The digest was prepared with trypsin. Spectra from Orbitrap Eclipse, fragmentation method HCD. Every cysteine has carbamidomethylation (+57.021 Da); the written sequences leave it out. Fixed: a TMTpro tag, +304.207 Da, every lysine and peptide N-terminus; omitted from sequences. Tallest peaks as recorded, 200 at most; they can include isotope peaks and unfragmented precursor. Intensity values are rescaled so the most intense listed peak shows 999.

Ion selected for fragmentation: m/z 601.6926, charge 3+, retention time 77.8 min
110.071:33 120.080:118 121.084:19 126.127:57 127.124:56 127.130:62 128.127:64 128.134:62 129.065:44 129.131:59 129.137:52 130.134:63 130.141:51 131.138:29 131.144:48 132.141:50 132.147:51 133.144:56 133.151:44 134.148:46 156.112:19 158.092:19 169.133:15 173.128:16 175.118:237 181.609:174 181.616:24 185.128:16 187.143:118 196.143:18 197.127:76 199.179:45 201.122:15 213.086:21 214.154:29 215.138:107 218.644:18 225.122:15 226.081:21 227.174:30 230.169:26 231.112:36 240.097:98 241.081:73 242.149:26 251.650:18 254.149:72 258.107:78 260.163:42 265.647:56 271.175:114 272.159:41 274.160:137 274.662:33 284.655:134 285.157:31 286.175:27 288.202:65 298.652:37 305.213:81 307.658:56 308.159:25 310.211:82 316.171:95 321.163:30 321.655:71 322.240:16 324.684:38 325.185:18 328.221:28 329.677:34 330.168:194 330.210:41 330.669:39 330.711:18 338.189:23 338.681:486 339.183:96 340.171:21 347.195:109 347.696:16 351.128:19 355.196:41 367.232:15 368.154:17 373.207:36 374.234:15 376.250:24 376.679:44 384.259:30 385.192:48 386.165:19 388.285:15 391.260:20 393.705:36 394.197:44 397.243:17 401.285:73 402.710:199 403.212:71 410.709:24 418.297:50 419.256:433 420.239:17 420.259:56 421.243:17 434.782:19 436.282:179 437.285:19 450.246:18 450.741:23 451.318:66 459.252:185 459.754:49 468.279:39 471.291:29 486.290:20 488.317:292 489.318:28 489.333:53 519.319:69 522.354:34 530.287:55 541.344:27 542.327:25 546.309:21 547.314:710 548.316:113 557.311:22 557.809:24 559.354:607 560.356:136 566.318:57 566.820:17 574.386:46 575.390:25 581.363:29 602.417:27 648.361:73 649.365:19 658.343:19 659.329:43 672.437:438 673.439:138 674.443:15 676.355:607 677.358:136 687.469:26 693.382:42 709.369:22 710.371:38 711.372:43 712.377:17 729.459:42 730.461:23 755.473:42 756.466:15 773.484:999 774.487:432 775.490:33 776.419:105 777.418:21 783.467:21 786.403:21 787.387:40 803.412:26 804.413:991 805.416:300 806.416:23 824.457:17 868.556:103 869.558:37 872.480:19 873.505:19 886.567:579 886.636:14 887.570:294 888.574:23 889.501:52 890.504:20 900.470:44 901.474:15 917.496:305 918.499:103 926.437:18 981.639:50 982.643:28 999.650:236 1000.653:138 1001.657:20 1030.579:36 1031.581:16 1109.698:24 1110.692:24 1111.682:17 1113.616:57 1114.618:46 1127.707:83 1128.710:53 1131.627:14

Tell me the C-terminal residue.
Arginine (R)

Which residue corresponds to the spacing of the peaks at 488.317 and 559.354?
Spacing 71.037 -> alanine (A), residue mass 71.037.

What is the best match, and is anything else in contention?
NQEQLLTLASILR
Posterior probability: 99%

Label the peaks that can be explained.
773.484 y7, 804.413 b4, 547.314 b2, 559.354 y5, 676.355 b3, 886.567 y8, 672.437 y6, 419.256 b1, 774.487 y7 iso1, 917.496 b5, 805.416 b4 iso1, 887.570 y8 iso1, 488.317 y4, 175.118 y1, 999.650 y9, 1000.653 y9 iso1, 673.439 y6 iso1, 677.358 b3 iso1, 560.356 y5 iso1, 187.143 int LT-CO, 271.175 y2-NH3, 548.316 b2 iso1, 215.138 int LT, 776.419 a4, 918.499 b5 iso1, 868.556 y8-H2O, 240.097 int QE-H2O, 1127.707 y10, 310.211 int LLT-H2O, 305.213 intact tag, 258.107 int QE, 197.127 int LT-H2O, 401.285 y3, 648.361 a3, 254.149 int LAS-H2O, 519.319 a2, 288.202 y2, 128.127 reporter ion, 130.134 reporter ion, 127.130 reporter ion, 128.134 reporter ion, 129.131 reporter ion, 126.127 reporter ion, 1113.616 b7-H2O, 420.259 b1 iso1, 133.144 reporter ion, 127.124 reporter ion, 530.287 b2-NH3, 1128.710 y10 iso1, 889.501 a5, 129.137 reporter ion, 130.141 reporter ion, 132.147 reporter ion, 981.639 y9-H2O, 132.141 reporter ion, 131.144 reporter ion, 1114.618 b7-H2O iso1, 134.148 reporter ion, 199.179 int LL-CO, 133.151 reporter ion, 900.470 b5-NH3, 659.329 b3-NH3, 755.473 y7-H2O, 272.159 int LAS, 787.387 b4-NH3, 869.558 y8-H2O iso1, 373.207 int TLAS, 1030.579 b6, 775.490 y7 iso2, 384.259 y3-NH3, 227.174 int LL, 131.138 reporter ion, 471.291 y4-NH3, 214.154 int QL-CO, 489.318 y4 iso1, 328.221 int LLT, 982.643 y9-H2O iso1, 286.175 int TLA, 541.344 y5-H2O, 242.149 int QL, 542.327 y5-NH3, 1110.692 y10-NH3, 1109.698 y10-H2O, 806.416 b4 iso2, 888.574 y8 iso2, 786.403 b4-H2O, 777.418 a4 iso1, 890.504 a5 iso1, 1001.657 y9 iso2, 391.260 a1, 434.782 y8-H2O 2+, 158.092 y1-NH3, 658.343 b3-H2O, 386.165 int QEQ, 649.365 a3 iso1, 368.154 int QEQ-H2O, 1031.581 b6 iso1, 185.128 int LA, 173.128 int SI-CO, 901.474 b5-NH3 iso1, 201.122 int SI, 674.443 y6 iso2, 1131.627 b7

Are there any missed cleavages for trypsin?
Count: 0.

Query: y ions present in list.
y1, y2, y3, y4, y5, y6, y7, y8, y9 and y10.

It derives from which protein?
Heme-binding protein 2 (HEBP2, Q9Y5Z4), residues 151 to 163.